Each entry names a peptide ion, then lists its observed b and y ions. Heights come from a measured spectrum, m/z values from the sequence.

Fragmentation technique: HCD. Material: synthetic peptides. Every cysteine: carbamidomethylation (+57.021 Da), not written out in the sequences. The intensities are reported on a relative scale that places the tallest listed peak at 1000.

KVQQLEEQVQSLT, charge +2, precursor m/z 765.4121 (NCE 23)
  mz:120.0655 ab:33 y1
  mz:228.1707 ab:30 b2
  mz:233.1496 ab:171 y2
  mz:320.1816 ab:172 y3
  mz:356.2292 ab:99 b3
  mz:428.2322 ab:25 b7++
  mz:448.2402 ab:272 y4
  mz:484.2878 ab:91 b4
  mz:492.2614 ab:171 b8++
  mz:541.7957 ab:358 b9++
  mz:547.3086 ab:61 y5
  mz:597.3719 ab:217 b5
  mz:605.8250 ab:372 b10++
  mz:649.3409 ab:1000 b11++
  mz:675.3672 ab:47 y6
  mz:705.8830 ab:276 b12++
  mz:726.4145 ab:236 b6
  mz:804.4098 ab:44 y7
  mz:855.4570 ab:173 b7
  mz:933.4524 ab:22 y8
  mz:983.5156 ab:365 b8
  mz:1082.5841 ab:562 b9
  mz:1174.5950 ab:19 y10
  mz:1210.6426 ab:285 b10
  mz:1297.6747 ab:110 b11

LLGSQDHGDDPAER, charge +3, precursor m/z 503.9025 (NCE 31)
  mz:175.1190 ab:49 y1
  mz:227.1754 ab:77 b2
  mz:284.1969 ab:2 b3
  mz:304.1616 ab:6 y2
  mz:375.1987 ab:6 y3
  mz:448.6965 ab:93 y8++
  mz:472.2514 ab:496 y4
  mz:506.2100 ab:33 y9++
  mz:570.2393 ab:29 y10++
  mz:587.2784 ab:46 y5
  mz:613.7552 ab:69 y11++
  mz:642.2660 ab:1000 y12++
  mz:698.8080 ab:351 y13++
  mz:702.3053 ab:21 y6
  mz:759.3268 ab:132 y7
  mz:896.3857 ab:63 y8
  mz:1011.4126 ab:31 y9

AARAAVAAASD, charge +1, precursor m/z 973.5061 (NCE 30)
  mz:143.0815 ab:70 b2
  mz:299.1826 ab:619 b3
  mz:370.2197 ab:231 b4
  mz:441.2568 ab:200 b5
  mz:540.3253 ab:353 b6
  mz:611.3624 ab:198 b7
  mz:682.3995 ab:203 b8
  mz:753.4366 ab:229 b9
  mz:840.4686 ab:1000 b10

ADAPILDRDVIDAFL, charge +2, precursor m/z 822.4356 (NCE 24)
  mz:132.1019 ab:36 y1
  mz:187.0713 ab:97 b2
  mz:258.1085 ab:100 b3
  mz:279.1703 ab:1000 y2
  mz:350.2074 ab:79 y3
  mz:355.1612 ab:46 b4
  mz:465.2344 ab:84 y4
  mz:468.2453 ab:59 b5
  mz:533.7800 ab:81 b10++
  mz:578.3184 ab:58 y5
  mz:581.3293 ab:53 b6
  mz:590.3220 ab:119 b11++
  mz:647.8355 ab:574 b12++
  mz:677.3868 ab:5 y6
  mz:683.3541 ab:622 b13++
  mz:693.8850 ab:113 y12++
  mz:696.3563 ab:10 b7
  mz:729.4036 ab:23 y13++
  mz:756.8883 ab:142 b14++
  mz:852.4574 ab:13 b8
  mz:948.5149 ab:12 y8
  mz:967.4843 ab:19 b9
  mz:1063.5419 ab:39 y9
  mz:1066.5527 ab:129 b10
  mz:1176.6259 ab:48 y10
  mz:1179.6368 ab:251 b11
  mz:1289.7100 ab:14 y11
  mz:1294.6637 ab:137 b12
  mz:1365.7009 ab:444 b13
  mz:1386.7627 ab:37 y12
  mz:1457.7998 ab:2 y13
  mz:1512.7693 ab:28 b14

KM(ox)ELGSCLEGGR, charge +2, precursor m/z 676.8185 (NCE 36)
  mz:175.1190 ab:191 y1
  mz:232.1404 ab:25 y2
  mz:276.1376 ab:74 b2
  mz:289.1619 ab:355 y3
  mz:405.1802 ab:25 b3
  mz:418.2045 ab:102 y4
  mz:531.2885 ab:96 y5
  mz:691.3192 ab:125 y6
  mz:778.3512 ab:193 y7
  mz:835.3727 ab:1000 y8
  mz:948.4567 ab:645 y9
  mz:1077.4994 ab:880 y10
  mz:1224.5348 ab:73 y11

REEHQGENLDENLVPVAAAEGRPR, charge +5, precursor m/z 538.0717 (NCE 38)
  mz:175.1190 ab:69 y1
  mz:243.1508 ab:16 y4++
  mz:272.1717 ab:58 y2
  mz:286.1510 ab:15 b2
  mz:340.6592 ab:21 b5++
  mz:341.8613 ab:44 y10+++
  mz:343.1906 ab:24 y6++
  mz:369.1699 ab:10 b6++
  mz:378.7092 ab:35 y7++
  mz:414.2278 ab:144 y8++
  mz:415.1936 ab:28 b3
  mz:433.6912 ab:60 b7++
  mz:463.7620 ab:110 y9++
  mz:485.2943 ab:54 y4
  mz:490.7127 ab:241 b8++
  mz:512.2883 ab:1000 y10++
  mz:547.2547 ab:115 b9++
  mz:552.2525 ab:102 b4
  mz:561.8226 ab:59 y11++
  mz:604.7682 ab:317 b10++
  mz:614.3369 ab:22 y5
  mz:669.2895 ab:202 b11++
  mz:680.3110 ab:72 b5
  mz:685.3740 ab:33 y6
  mz:726.3109 ab:234 b12++
  mz:737.3325 ab:14 b6
  mz:756.4111 ab:39 y7
  mz:782.8530 ab:40 b13++
  mz:827.4482 ab:82 y8
  mz:866.3751 ab:44 b7
  mz:926.5167 ab:21 y9
  mz:980.4180 ab:19 b8
  mz:1208.5291 ab:13 b10

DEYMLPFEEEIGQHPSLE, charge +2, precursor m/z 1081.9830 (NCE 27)
  mz:148.0604 ab:24 y1
  mz:245.0768 ab:203 b2
  mz:408.1401 ab:1000 b3
  mz:445.2293 ab:67 y4
  mz:539.1806 ab:580 b4
  mz:582.2882 ab:52 y5
  mz:652.2647 ab:204 b5
  mz:749.3174 ab:39 b6
  mz:756.3542 ab:352 y13++
  mz:767.3682 ab:219 y7
  mz:812.8963 ab:171 y14++
  mz:880.4523 ab:62 y8
  mz:1009.4949 ab:41 y9
  mz:1025.4285 ab:25 b8
  mz:1138.5375 ab:89 y10
  mz:1267.5801 ab:55 y11
  mz:1511.7013 ab:488 y13